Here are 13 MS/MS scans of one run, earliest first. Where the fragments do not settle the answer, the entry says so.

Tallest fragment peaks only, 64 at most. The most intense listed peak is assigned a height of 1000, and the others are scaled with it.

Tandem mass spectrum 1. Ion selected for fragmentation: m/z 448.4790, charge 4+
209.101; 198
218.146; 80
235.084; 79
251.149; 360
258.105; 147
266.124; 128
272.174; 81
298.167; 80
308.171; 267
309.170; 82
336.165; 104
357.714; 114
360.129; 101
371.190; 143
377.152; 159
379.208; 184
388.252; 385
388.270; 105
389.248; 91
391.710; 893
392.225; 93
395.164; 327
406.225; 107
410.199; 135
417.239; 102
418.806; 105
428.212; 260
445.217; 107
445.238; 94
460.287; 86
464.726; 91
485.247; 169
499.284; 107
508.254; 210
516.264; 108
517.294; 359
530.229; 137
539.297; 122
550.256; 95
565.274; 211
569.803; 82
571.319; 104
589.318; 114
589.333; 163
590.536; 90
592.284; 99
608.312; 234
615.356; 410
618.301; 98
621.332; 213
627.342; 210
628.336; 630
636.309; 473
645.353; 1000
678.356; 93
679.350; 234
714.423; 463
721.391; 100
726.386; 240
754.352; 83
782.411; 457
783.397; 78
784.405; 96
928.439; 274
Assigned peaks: 928.439 y8, 308.171 b3, 726.386 y6, 209.101 b2, 379.208 b4, 589.333 y5, 516.264 b5, 571.319 y5-H2O, 389.248 y3, 464.726 y8(2+), 460.287 y4, 569.803 y10(2+), 783.397 y14-NH3(2+)
Peptide: AHVAHHPISDHEATLR
How sure: high, 99%
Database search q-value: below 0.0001 | Taxon: Homo sapiens | Observed mass: 1789.887 Da

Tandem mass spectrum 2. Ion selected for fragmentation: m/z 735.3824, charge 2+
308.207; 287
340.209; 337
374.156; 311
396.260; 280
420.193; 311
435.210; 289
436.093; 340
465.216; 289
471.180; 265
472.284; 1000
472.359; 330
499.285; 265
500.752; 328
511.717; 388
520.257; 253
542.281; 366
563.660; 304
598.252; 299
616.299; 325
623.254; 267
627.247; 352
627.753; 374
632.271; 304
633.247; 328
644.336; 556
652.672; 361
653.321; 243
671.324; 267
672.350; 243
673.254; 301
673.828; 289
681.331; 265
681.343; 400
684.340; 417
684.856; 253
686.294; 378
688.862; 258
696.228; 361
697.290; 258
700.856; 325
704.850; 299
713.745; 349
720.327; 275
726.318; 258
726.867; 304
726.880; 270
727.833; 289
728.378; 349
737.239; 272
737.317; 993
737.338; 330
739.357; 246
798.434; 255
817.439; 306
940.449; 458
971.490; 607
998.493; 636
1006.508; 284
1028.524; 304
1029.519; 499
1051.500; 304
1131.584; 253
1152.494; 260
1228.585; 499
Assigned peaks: 472.284 y4, 998.493 b10, 971.490 y9, 644.336 y6, 1228.585 y12, 1028.524 y10, 726.880 prec-NH3(2+), 499.285 b5
Peptide: KIAEGAQQGDPLSR
How sure: fairly high, 90%
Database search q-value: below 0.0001 | Taxon: Homo sapiens | Observed mass: 1468.750 Da

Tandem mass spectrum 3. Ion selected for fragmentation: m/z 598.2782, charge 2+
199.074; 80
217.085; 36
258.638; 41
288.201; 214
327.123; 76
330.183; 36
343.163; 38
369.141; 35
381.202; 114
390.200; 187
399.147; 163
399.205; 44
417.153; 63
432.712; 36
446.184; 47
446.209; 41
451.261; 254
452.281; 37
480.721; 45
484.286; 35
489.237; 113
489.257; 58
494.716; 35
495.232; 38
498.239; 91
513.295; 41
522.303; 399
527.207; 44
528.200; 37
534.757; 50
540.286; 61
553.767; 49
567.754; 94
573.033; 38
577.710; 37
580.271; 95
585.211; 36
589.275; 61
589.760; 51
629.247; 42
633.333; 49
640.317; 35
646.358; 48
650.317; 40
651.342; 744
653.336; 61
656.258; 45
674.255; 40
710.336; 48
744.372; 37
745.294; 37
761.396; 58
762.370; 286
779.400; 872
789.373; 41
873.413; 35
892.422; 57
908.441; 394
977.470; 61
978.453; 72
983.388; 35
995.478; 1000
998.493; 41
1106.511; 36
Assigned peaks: 995.478 y8, 779.400 y6, 651.342 y5, 522.303 y4, 908.441 y7, 762.370 y6-NH3, 451.261 y3, 288.201 y2, 390.200 y6(2+), 399.147 b4-H2O, 381.202 y6-H2O(2+), 489.237 y8-H2O(2+), 498.239 y8(2+), 978.453 y8-NH3, 417.153 b4, 977.470 y8-H2O, 589.275 prec-H2O(2+), 761.396 y6-H2O, 589.760 prec-NH3(2+), 633.333 y5-H2O, 527.207 b5-H2O, 446.209 y7-NH3(2+), 674.255 b6, 745.294 b7, 1106.511 y9-H2O
Peptide: AESEQEAYLR
How sure: high, 99%
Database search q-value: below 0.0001 | Taxon: Homo sapiens | Observed mass: 1194.542 Da

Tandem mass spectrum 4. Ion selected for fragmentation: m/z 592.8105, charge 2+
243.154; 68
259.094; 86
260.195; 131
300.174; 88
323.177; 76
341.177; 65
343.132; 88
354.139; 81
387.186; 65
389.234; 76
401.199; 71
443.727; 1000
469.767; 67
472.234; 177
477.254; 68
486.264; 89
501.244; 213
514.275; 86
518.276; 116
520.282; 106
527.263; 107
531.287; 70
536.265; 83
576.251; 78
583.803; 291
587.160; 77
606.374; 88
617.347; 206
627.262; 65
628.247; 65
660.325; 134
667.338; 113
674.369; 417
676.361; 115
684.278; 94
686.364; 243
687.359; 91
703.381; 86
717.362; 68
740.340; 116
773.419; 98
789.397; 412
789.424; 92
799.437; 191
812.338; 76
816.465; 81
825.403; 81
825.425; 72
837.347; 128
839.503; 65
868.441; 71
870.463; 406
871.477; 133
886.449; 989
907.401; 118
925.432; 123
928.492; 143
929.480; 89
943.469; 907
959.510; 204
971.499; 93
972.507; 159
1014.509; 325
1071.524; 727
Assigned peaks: 443.727 y8(2+), 886.449 y8, 943.469 y9, 1071.524 y11, 674.369 y6, 789.397 y7, 1014.509 y10, 583.803 prec-H2O(2+), 501.244 y4-NH3, 617.347 y5, 472.234 y9(2+), 260.195 y2, 925.432 b10, 907.401 b10-H2O, 518.276 y4, 667.338 b8, 527.263 y11-H2O(2+), 536.265 y11(2+), 389.234 y3, 868.441 y8-H2O, 627.262 internal-PDGVEE
Peptide: LGAGPDGVEEIK
How sure: high, 99%
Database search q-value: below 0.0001 | Taxon: Homo sapiens | Observed mass: 1183.606 Da

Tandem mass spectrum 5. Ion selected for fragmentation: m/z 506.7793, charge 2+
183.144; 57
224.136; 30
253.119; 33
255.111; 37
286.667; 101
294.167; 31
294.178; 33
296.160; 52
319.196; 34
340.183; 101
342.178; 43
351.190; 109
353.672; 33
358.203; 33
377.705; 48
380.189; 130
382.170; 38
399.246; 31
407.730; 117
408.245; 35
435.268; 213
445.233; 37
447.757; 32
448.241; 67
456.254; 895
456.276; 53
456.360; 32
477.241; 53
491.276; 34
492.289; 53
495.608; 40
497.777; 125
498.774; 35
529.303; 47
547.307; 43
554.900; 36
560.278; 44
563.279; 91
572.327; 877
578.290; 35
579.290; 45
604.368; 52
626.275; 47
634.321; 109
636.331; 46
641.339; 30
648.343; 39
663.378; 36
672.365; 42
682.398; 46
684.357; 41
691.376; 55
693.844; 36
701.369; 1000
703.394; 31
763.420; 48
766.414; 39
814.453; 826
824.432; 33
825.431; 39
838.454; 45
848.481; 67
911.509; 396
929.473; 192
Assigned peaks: 701.369 y5, 456.254 y7(2+), 572.327 y4, 814.453 y6, 911.509 y7, 435.268 y3, 380.189 internal-LEH, 497.777 prec-H2O(2+), 407.730 y6(2+), 351.190 y5(2+), 286.667 y4(2+), 340.183 internal-PLE, 691.376 b6, 477.241 internal-PLEH, 560.278 b5-H2O, 342.178 y5-H2O(2+), 663.378 a6, 578.290 b5, 294.178 b3-H2O
Peptide: TPLEHIFR
How sure: high, 99%
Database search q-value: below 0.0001 | Taxon: Homo sapiens | Observed mass: 1011.544 Da

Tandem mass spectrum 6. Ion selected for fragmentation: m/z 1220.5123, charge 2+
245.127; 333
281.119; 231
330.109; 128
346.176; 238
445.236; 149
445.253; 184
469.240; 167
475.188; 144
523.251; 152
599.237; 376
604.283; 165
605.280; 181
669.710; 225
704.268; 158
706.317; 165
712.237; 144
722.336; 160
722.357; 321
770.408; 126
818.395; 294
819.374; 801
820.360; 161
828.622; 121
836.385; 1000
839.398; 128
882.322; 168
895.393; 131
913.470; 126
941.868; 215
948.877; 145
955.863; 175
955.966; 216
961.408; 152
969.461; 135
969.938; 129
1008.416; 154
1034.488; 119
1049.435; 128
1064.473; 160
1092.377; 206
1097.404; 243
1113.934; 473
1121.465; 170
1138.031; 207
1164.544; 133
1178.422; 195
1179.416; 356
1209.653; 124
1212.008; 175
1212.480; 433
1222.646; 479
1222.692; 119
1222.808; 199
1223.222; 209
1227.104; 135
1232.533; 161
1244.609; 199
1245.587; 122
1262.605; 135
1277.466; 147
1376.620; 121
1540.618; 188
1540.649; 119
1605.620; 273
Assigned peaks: 836.385 b7, 819.374 b7-NH3, 722.357 b6, 818.395 b7-H2O, 346.176 b3, 1244.609 b11-H2O, 1178.422 y9, 1540.618 y13-CH4SO, 445.253 b4, 1212.008 prec-NH3(2+), 1277.466 y10, 712.237 y5, 1262.605 b11, 1245.587 b11-NH3
Peptide: TIMVNYNPETVSTDYDM[Oxidation]C[Carbamidomethyl]DR
How sure: fairly high, 90%
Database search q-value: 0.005 | Taxon: Homo sapiens | Observed mass: 2439.010 Da

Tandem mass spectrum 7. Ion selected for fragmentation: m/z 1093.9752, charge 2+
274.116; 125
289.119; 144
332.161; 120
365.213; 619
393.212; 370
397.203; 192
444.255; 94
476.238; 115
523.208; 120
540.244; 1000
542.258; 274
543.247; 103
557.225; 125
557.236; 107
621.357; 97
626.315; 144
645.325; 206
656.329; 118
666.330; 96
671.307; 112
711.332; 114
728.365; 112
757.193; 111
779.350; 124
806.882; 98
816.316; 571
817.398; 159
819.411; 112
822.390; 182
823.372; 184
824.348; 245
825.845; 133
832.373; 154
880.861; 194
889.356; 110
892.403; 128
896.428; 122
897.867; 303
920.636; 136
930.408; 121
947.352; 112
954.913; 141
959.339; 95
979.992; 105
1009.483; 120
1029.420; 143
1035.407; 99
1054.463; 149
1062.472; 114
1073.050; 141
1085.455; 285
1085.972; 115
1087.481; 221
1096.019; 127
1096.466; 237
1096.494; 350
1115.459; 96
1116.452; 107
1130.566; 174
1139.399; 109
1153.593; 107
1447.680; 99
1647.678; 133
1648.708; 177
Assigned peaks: 540.244 b5, 816.316 y7, 393.212 b4, 897.867 y16(2+), 1085.455 prec-NH3(2+), 824.348 y15(2+), 397.203 y3, 822.390 b8, 1054.463 b10-H2O, 1647.678 y15, 332.161 internal-AIM[Oxidation], 889.356 y16-NH3(2+), 557.236 y4, 1115.459 y10
Peptide: [Gln->pyro-Glu]-QPAIM[Oxidation]PGQSYGLEDGSC[Carbamidomethyl]SYK
How sure: fairly high, 90%
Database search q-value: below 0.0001 | Taxon: Homo sapiens | Observed mass: 2185.936 Da

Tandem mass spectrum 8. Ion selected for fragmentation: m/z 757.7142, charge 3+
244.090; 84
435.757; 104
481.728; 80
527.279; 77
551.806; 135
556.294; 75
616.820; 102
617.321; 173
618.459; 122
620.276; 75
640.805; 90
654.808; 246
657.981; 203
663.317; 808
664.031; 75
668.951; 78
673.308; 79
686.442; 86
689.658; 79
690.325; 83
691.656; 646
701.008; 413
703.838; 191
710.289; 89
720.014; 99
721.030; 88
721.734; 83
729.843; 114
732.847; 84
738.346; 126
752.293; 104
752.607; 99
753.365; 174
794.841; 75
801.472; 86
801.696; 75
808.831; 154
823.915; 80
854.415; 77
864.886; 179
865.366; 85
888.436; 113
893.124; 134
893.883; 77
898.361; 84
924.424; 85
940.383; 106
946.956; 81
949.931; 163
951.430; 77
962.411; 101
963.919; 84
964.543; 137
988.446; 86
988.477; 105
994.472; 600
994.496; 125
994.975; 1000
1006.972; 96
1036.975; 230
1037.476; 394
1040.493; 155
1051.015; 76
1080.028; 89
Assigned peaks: 994.975 y17(2+) iso1, 663.317 y17(3+), 994.472 y17(2+), 701.008 y18(3+), 949.931 b17(2+), 964.543 y8, 888.436 y15(2+), 616.820 y10(2+), 801.472 y7, 686.442 y6, 823.915 y14(2+), 1051.015 y18(2+)
Peptide: LGLPDENKGDMHYDAEIILK
How sure: fairly high, 90%
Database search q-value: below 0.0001 | Taxon: Homo sapiens | Observed mass: 2270.121 Da

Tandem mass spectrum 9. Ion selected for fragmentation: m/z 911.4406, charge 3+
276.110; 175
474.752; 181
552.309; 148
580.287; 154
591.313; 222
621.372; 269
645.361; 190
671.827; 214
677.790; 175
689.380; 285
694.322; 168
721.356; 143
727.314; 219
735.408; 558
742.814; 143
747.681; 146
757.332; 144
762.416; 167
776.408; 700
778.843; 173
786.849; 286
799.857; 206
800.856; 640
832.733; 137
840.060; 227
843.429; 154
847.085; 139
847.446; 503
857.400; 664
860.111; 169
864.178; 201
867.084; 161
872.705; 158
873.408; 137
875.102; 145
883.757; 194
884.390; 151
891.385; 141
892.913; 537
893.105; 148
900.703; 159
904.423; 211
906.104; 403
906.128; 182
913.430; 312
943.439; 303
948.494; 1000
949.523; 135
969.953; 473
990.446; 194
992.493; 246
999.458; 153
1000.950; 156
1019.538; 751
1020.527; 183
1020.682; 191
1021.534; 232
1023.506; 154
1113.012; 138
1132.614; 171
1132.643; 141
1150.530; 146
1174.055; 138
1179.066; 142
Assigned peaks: 948.494 y9, 1019.538 y10, 776.408 y7, 857.400 b14(2+), 800.856 b13(2+), 735.408 b7, 892.913 b15(2+), 847.446 y8, 969.953 b17-H2O(2+), 943.439 b16(2+), 689.380 y6, 621.372 b6, 992.493 b9, 727.314 b12(2+), 990.446 y17-H2O(2+), 474.752 y9(2+), 1132.614 y11, 999.458 y17(2+), 884.390 b15-NH3(2+), 1113.012 y19(2+)
Peptide: VTHVALNPC[Carbamidomethyl]C[Carbamidomethyl]DWFLATASVDQTVK
How sure: fairly high, 90%
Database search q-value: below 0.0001 | Taxon: Homo sapiens | Observed mass: 2731.300 Da

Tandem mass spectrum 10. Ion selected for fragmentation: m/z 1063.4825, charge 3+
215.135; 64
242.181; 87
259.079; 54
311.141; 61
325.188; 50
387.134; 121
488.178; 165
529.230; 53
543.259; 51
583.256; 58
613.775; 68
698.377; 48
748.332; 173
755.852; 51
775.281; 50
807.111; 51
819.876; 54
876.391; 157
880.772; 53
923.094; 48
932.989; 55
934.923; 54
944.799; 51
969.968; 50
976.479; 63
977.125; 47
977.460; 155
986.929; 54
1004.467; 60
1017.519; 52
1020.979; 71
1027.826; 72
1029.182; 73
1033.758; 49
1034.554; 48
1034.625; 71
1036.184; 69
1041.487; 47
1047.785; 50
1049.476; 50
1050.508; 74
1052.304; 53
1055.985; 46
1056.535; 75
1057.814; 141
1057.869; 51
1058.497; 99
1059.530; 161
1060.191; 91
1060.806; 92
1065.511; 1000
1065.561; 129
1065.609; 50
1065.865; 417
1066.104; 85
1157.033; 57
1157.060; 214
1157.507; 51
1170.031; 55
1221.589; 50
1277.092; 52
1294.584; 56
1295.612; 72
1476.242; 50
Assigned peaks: 1157.060 y21(2+), 748.332 b6, 488.178 b4, 876.391 b7, 1057.814 prec-NH3(3+), 387.134 b3, 583.256 b5-H2O, 934.923 y17(2+), 1055.985 y19-H2O(2+)
Peptide: C[Carbamidomethyl]PETLFQPSFIGMESAGIHETTYNSIMK
How sure: low, 60%
Observed mass: 3187.426 Da

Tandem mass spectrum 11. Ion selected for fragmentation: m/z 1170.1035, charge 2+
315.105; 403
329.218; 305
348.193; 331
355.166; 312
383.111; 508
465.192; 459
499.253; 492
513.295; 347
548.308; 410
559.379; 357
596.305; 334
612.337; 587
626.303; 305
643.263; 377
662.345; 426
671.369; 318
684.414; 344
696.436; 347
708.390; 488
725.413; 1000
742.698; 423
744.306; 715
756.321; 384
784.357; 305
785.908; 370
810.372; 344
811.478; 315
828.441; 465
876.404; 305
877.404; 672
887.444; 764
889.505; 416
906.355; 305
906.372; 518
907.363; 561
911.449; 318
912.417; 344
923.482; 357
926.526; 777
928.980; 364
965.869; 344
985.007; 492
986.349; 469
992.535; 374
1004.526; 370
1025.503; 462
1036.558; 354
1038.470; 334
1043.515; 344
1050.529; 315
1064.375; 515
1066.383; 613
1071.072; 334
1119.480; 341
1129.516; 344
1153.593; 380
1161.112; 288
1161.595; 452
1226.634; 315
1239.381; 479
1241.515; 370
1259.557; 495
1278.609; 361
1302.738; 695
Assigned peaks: 725.413 b6, 612.337 b5, 985.007 y17(2+), 708.390 b6-NH3, 1161.595 prec-NH3(2+), 1036.558 b9-H2O, 876.404 y7, 1161.112 prec-H2O(2+)
Peptide: QLELQILSEPIQAWEGEDIK
How sure: low, 60%
Observed mass: 2338.192 Da

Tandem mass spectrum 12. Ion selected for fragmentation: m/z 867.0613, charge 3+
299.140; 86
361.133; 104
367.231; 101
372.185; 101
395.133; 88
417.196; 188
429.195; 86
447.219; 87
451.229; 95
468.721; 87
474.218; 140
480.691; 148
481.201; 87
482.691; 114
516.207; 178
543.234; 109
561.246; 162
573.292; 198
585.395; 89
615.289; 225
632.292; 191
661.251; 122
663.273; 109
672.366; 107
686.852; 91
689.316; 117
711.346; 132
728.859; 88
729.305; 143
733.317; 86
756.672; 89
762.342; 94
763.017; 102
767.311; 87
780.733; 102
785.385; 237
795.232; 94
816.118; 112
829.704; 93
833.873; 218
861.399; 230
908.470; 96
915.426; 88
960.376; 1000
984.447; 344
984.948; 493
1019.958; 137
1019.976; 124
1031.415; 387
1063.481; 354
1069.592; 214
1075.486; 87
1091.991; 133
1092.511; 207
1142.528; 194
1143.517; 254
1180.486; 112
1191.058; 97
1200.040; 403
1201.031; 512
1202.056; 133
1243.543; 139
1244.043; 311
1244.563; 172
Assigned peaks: 960.376 y7, 984.948 y16(2+) iso1, 1200.040 y21(2+), 1031.415 y8, 1063.481 y18(2+), 984.447 y16(2+), 1244.043 y22(2+) iso1, 833.873 y13(2+), 1142.528 y20(2+), 632.292 b7, 417.196 b4, 516.207 y8(2+), 561.246 b6, 480.691 y7(2+), 474.218 b5, 1243.543 y22(2+), 1091.991 y19(2+), 1019.976 y17(2+), 661.251 y5, 689.316 b8, 543.234 b6-H2O, 663.273 y10(2+), 361.133 internal-SDTG, 915.426 b10-H2O
Peptide: ISDTGSAGLMLVEFFAPW[Oxidation]C[Carbamidomethyl]GHC[Carbamidomethyl]K
How sure: fairly high, 85%
Not ruled out: ISDTGSAGLMLVEFFAP[Oxidation]WC[Carbamidomethyl]GHC[Carbamidomethyl]K [very low, 15%]
Same sequence; the site is what is uncertain.
Taxon: Homo sapiens | Observed mass: 2598.162 Da

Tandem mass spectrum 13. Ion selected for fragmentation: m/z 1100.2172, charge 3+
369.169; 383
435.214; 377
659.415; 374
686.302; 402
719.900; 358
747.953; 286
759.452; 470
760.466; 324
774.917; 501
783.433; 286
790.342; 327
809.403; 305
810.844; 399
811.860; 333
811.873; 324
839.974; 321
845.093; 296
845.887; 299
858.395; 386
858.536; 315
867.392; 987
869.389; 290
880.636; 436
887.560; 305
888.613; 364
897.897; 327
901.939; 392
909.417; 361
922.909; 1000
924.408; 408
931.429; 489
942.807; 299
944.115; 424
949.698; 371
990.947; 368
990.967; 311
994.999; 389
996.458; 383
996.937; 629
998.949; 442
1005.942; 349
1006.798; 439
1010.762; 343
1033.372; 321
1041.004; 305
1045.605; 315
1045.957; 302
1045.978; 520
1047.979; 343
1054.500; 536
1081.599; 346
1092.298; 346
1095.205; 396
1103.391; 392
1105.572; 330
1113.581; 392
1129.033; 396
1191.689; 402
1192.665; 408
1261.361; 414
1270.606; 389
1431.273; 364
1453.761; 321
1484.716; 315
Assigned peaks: 922.909 b16-NH3(2+), 867.392 b15(2+), 1054.500 b18(2+), 1045.978 b18-NH3(2+), 774.917 y14-NH3(2+), 931.429 b16(2+), 759.452 y7, 810.844 b14(2+), 1270.606 b22(2+), 858.395 b15-H2O(2+), 996.458 b17-NH3(2+), 839.974 y15(2+), 858.536 y8, 1484.716 b26(2+), 783.433 y14(2+)
Peptide: EIYTHVTC[Carbamidomethyl]ATDTNNIQFVFDAVTDVIIAK
How sure: fairly high, 90%
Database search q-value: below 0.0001 | Taxon: Homo sapiens | Observed mass: 3297.630 Da

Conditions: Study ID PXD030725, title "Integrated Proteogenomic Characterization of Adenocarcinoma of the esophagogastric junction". Sample organism: Homo sapiens. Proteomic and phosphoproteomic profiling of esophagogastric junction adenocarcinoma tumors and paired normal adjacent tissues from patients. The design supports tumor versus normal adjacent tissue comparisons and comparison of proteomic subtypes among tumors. Recorded for this sample: material: esophagogastric junction tissue. Peptides were produced with trypsin as the protease. MS/MS acquired on autoflex.